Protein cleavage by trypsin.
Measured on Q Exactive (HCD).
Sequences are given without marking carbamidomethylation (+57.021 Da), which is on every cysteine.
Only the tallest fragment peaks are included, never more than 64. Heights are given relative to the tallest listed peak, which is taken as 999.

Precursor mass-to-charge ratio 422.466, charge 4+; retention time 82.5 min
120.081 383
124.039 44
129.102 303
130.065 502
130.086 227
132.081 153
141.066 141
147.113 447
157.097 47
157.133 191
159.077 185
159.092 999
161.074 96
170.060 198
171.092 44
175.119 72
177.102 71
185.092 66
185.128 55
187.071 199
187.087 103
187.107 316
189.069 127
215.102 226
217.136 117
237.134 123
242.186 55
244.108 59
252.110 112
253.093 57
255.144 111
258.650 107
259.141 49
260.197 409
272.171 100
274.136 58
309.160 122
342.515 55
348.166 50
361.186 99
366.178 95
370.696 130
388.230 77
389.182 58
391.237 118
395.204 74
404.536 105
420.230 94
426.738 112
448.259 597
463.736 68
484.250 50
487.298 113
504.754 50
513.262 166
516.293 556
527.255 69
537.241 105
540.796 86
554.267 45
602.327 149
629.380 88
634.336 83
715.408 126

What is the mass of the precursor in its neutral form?
Subtract 1.00728 from the m/z and multiply the result by 4: 1685.835 Da.

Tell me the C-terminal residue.
Lysine, K.

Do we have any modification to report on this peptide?
No, nothing to report.

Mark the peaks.
y1 +K 147.113, y2 +I 260.197, y3 +M 391.237, y4 +G 448.259, y5 +W 634.336, b2 +GE 187.071, b5 +VHN 537.241, b10++ 527.255, y1-H2O 129.102, y1-NH3 130.086, y2-H2O 242.186, y5-NH3++ 309.160, a2 159.077, int. EVH-H2O 348.166, int. EVH 366.178, int. PSGF 389.182, imm F 120.081, imm W 159.092

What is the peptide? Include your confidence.
GEVHNKPSGFWGMIK, secure

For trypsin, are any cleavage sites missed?
There are none.

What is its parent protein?
Golgi pH regulator A (GPR89A, B7ZAQ6), residues 218 to 232.